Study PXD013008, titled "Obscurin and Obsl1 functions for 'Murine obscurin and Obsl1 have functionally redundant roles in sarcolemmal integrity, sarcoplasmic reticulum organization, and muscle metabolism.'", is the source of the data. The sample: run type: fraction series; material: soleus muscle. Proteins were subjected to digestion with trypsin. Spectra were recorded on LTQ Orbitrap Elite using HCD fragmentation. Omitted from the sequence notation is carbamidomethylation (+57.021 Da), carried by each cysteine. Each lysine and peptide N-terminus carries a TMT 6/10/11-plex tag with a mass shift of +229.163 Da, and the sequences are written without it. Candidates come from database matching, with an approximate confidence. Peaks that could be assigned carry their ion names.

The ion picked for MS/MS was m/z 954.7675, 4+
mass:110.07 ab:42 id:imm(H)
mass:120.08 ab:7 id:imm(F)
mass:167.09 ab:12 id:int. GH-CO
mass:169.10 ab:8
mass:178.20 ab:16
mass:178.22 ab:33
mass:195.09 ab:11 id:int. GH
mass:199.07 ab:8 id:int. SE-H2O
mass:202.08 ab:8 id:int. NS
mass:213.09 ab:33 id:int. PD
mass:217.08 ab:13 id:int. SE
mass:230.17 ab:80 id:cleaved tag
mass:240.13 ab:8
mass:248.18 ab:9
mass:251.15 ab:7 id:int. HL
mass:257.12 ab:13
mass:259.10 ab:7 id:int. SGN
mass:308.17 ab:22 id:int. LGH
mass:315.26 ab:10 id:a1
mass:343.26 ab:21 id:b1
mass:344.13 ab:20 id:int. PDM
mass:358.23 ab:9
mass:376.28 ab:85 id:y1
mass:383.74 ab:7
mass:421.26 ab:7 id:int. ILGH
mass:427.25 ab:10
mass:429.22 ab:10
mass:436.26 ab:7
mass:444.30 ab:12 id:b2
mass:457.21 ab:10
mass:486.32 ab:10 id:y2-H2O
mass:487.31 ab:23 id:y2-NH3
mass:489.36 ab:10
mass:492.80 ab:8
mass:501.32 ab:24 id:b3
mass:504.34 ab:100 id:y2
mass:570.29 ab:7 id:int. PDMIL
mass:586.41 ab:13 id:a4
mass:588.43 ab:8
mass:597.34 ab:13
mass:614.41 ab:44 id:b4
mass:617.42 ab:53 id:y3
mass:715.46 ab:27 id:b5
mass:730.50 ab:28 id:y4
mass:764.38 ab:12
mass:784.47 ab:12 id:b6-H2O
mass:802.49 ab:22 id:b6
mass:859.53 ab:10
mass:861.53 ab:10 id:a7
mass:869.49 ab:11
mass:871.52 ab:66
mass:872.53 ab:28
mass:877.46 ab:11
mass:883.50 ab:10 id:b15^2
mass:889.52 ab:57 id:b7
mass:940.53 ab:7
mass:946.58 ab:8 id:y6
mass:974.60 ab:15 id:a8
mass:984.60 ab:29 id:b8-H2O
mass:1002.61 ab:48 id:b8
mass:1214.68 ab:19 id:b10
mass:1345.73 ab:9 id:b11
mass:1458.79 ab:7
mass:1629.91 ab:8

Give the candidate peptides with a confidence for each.
LTGLTSSIPDMILGHLFSQEELSGNSELIQK
Confidence in the match: very strong

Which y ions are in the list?
y1, y2, y3, y4 and y6.